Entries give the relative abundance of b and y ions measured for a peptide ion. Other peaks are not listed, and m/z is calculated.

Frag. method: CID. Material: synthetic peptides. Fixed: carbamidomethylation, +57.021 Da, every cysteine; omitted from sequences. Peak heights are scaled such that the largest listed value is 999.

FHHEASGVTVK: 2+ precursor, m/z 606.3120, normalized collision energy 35
246.181, 10 [y2+]
285.135, 579 [b2+]
347.229, 30 [y3+]
422.194, 90 [b3+]
446.297, 10 [y4+]
464.248, 300 [y9++]
483.725, 30 [b9++]
503.319, 30 [y5+]
532.778, 90 [y10++]
533.259, 110 [b10++]
551.236, 50 [b4+]
590.351, 70 [y6+]
622.273, 20 [b5+]
661.388, 120 [y7+]
709.305, 10 [b6+]
790.430, 210 [y8+]
865.395, 40 [b8+]
927.489, 999 [y9+]
966.443, 20 [b9+]
1064.548, 10 [y10+]
1065.511, 30 [b10+]

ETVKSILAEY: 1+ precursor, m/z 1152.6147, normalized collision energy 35
382.161, 20 [y3+]
458.261, 90 [b4+]
495.245, 60 [y4+]
545.293, 70 [b5+]
608.329, 20 [y5+]
658.377, 220 [b6+]
695.361, 30 [y6+]
771.461, 390 [b7+]
823.456, 230 [y7+]
842.498, 490 [b8+]
922.524, 70 [y8+]
971.541, 999 [b9+]
1023.572, 30 [y9+]

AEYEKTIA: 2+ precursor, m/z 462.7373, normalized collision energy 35
201.087, 370 [b2+]
203.139, 30 [y2+]
361.671, 10 [b6++]
362.697, 140 [y6++]
364.150, 90 [b3+]
418.213, 340 [b7++]
427.219, 20 [y7++]
432.282, 80 [y4+]
493.193, 70 [b4+]
561.324, 140 [y5+]
621.288, 30 [b5+]
722.336, 130 [b6+]
724.388, 999 [y6+]
835.420, 280 [b7+]

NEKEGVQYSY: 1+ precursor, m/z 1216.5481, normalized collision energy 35
372.188, 20 [b3+]
432.177, 20 [y3+]
501.230, 250 [b4+]
558.252, 60 [b5+]
560.235, 100 [y4+]
657.320, 559 [b6+]
659.304, 40 [y5+]
716.325, 50 [y6+]
785.379, 380 [b7+]
845.368, 190 [y7+]
948.442, 749 [b8+]
973.463, 999 [y8+]
1035.474, 579 [b9+]
1102.505, 150 [y9+]

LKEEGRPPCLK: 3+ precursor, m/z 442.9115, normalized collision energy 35
242.186, 90 [b2+]
357.201, 40 [b6++]
371.229, 30 [b3+]
405.727, 180 [b7++]
414.231, 180 [y7++]
478.753, 100 [y8++]
500.271, 30 [b4+]
534.269, 190 [b9++]
543.274, 999 [y9++]
590.811, 80 [b10++]
607.322, 340 [y10++]
614.333, 60 [y5+]

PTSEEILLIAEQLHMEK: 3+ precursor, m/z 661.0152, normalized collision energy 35
199.108, 20 [b2+]
276.155, 20 [y2+]
329.173, 20 [y5++]
407.196, 110 [y3+]
415.182, 20 [b4+]
457.724, 20 [y7++]
493.242, 70 [y8++]
544.255, 210 [y4+]
549.784, 100 [y9++]
606.326, 60 [y10++]
719.410, 90 [y12++]
770.393, 180 [b7+]
783.932, 100 [y13++]
785.397, 100 [y6+]
787.925, 110 [b14++]
848.453, 90 [y14++]
853.445, 30 [b15++]
883.477, 300 [b8+]
891.969, 999 [y15++]
914.440, 150 [y7+]
917.966, 20 [b16++]
942.493, 480 [y16++]
985.477, 260 [y8+]
996.561, 70 [b9+]
1067.598, 20 [b10+]
1098.561, 100 [y9+]
1211.645, 40 [y10+]
1324.729, 20 [y11+]

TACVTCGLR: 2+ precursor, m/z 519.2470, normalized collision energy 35
173.092, 40 [b2+]
175.119, 30 [y1+]
288.203, 10 [y2+]
333.123, 70 [b3+]
345.224, 60 [y3+]
432.191, 90 [b4+]
433.205, 999 [y7++]
468.723, 40 [y8++]
505.255, 110 [y4+]
533.239, 20 [b5+]
606.303, 360 [y5+]
693.269, 20 [b6+]
705.371, 250 [y6+]
863.375, 50 [b8+]
865.402, 280 [y7+]

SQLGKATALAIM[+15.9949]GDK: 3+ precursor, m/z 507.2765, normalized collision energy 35
216.098, 150 [b2+]
262.140, 20 [y2+]
290.144, 30 [y5++]
319.161, 90 [y3+]
325.663, 90 [y6++]
329.182, 90 [b3+]
343.695, 20 [b7++]
379.214, 70 [b8++]
382.205, 110 [y7++]
386.203, 20 [b4+]
417.723, 50 [y8++]
435.756, 210 [b9++]
466.197, 110 [y4+]
468.247, 20 [y9++]
471.274, 270 [b10++]
514.298, 70 [b5+]
527.816, 40 [b11++]
579.281, 330 [y5+]
585.336, 30 [b6+]
596.324, 280 [y12++]
601.334, 110 [b12++]
629.845, 40 [b13++]
650.318, 370 [y6+]
652.866, 999 [y13++]
686.383, 40 [b7+]
687.358, 100 [b14++]
716.895, 10 [y14++]
757.420, 120 [b8+]
763.402, 80 [y7+]
834.439, 20 [y8+]
870.504, 50 [b9+]
941.541, 30 [b10+]

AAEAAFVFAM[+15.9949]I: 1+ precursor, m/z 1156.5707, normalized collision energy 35
497.243, 60 [y4+]
561.267, 60 [b6+]
596.311, 80 [y5+]
660.335, 310 [b7+]
743.380, 70 [y6+]
807.404, 350 [b8+]
814.417, 40 [y7+]
878.441, 430 [b9+]
885.454, 40 [y8+]
1014.496, 40 [y9+]
1025.476, 999 [b10+]